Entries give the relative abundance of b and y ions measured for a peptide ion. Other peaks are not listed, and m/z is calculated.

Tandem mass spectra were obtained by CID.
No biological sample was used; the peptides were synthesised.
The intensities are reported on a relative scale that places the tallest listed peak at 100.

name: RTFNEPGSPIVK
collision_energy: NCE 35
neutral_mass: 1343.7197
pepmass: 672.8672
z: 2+
mz_values: [648.310, 1099.553, 889.416, 697.424, 1198.621, 456.318, 493.738, 246.181, 599.814, 600.372, 550.280, 519.267, 802.384, 445.212, 543.350, 1188.626, 745.363, 413.737, 470.759, 826.467, 405.224, 544.293, 1087.578, 986.469, 359.265, 940.510, 258.156, 373.185, 401.696, 594.817, 349.216]
intensity_values: [100, 82, 80, 60, 56, 40, 25, 23, 14, 14, 13, 11, 11, 6, 5, 4, 3, 3, 3, 3, 3, 2, 2, 2, 2, 1, 1, 1, 1, 1, 1]
assignment: ["b5", "b10", "b8", "y7", "b11", "y4", "b9(2+)", "y2", "b11(2+)", "y6", "b10(2+)", "b4", "b7", "b8(2+)", "y5", "y11", "b6", "y8(2+)", "y9(2+)", "y8", "b3", "y10(2+)", "y10", "b9", "y3", "y9", "b2", "b6(2+)", "b7(2+)", "y11(2+)", "y7(2+)"]

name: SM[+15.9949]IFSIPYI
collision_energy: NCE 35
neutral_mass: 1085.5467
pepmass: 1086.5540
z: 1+
mz_values: [695.343, 495.227, 392.218, 955.459, 582.259, 348.159, 505.302, 592.334, 852.487, 739.403, 792.396, 999.522]
intensity_values: [100, 12, 8, 8, 4, 4, 2, 2, 2, 2, 1, 1]
assignment: ["b6", "b4", "y3", "b8", "b5", "b3", "y4", "y5", "y7", "y6", "b7", "y8"]

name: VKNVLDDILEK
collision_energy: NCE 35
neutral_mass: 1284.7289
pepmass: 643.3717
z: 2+
mz_values: [1058.573, 845.461, 593.838, 732.377, 617.350, 944.530, 502.324, 669.393, 228.171, 784.420, 1139.631, 554.366, 441.282, 342.214, 1010.588, 389.239, 897.504, 276.155, 570.319, 423.234, 529.790, 335.200, 472.769, 1186.668, 309.179, 366.692, 505.798, 392.714]
intensity_values: [100, 58, 33, 25, 25, 25, 20, 15, 12, 12, 11, 11, 10, 9, 7, 6, 5, 3, 2, 1, 1, 1, 1, 1, 1, 1, 1, 1]
assignment: ["y9", "y7", "y10(2+)", "y6", "y5", "y8", "y4", "b6", "b2", "b7", "b10", "b5", "b4", "b3", "b9", "y3", "b8", "y2", "b10(2+)", "y7(2+)", "y9(2+)", "b6(2+)", "y8(2+)", "y10", "y5(2+)", "y6(2+)", "b9(2+)", "b7(2+)"]